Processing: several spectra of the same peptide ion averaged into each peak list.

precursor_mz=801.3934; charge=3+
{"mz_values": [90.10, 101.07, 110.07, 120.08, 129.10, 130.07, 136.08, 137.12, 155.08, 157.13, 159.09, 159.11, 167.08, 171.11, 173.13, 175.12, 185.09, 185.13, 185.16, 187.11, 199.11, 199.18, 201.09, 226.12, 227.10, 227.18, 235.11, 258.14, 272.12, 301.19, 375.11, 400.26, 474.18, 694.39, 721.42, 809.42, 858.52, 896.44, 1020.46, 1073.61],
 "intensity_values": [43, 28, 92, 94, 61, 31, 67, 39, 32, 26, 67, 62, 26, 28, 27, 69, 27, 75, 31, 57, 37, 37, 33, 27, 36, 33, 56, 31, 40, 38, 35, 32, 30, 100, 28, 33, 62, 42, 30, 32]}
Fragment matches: y1-H2O 129.10 | a2 157.13 | imm W 159.09 | b2 185.13 | y5++ 258.14 | y3 301.19 | y4 400.26
Putative IDs:
1. LAPSLTLGC(+57.02)GSWGGNSISEN(+0.98)VGPK (low)
2. LAPSLTLGC(+57.02)GSWGGN(+0.98)SISENVGPK (very low)
Positional isomers that this scan does not fully resolve.

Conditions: The sample comes from Escherichia coli. MS2 fragmentation method: HCD.